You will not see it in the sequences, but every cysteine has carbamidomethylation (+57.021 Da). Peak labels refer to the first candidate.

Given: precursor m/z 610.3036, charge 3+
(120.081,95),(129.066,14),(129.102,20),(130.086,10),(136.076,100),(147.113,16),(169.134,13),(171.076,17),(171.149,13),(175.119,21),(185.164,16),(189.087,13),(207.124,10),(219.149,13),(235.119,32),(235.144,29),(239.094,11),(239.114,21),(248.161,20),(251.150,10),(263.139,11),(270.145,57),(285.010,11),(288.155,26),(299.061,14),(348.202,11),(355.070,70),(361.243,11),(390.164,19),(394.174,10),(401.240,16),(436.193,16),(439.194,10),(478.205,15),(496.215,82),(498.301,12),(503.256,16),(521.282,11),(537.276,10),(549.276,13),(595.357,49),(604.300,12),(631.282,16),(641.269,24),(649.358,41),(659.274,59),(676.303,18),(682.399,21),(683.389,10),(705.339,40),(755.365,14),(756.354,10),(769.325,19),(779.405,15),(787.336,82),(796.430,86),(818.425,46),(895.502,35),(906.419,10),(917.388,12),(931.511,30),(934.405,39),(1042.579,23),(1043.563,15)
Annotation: 147.11: y1 | 248.16: y2 | 361.24: y3 | 498.30: y4 | 595.36: y5 | 796.43: y7 | 895.50: y8 | 1042.58: y9 | 239.11: b2 | 439.19: b4 | 496.22: b5 | 659.27: b6 | 787.34: b7 | 394.17: b7^2 | 934.41: b8 | 129.10: y1-18 | 130.09: y1-17 | 779.41: y7-17 | 478.21: b5-18 | 641.27: b6-18 | 769.33: b7-18 | 917.39: b8-17 | 631.28: a6 | 906.42: a8 | 604.30: precursor-18^3 | 129.07: internal AG | 207.12: internal PH-28 | 235.12: internal PH | 251.15: internal HI | 348.20: internal PHI | 436.19: internal NSPH | 120.08: imm. F | 136.08: imm. Y
Interpretation: HTEAGYQFVNSPHITK
Probability: 99%
Modifications: none; Theoretical neutral mass: 1827.8904 Da; Precursor mass error: -0.8 ppm; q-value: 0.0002; Source protein: Threonine--tRNA ligase (thrS, P9WFT5); Residues: 312-327; Organism: Mycobacterium tuberculosis; Neutral mass: 1827.889 Da

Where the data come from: In terms of species, the sample is from Mycobacterium tuberculosis TBR27. Sample details: material: inner membrane domain fraction; medium: Middlebrook 7H9 with OADC. The peptides result from digestion with trypsin. Acquisition instrument: Q Exactive.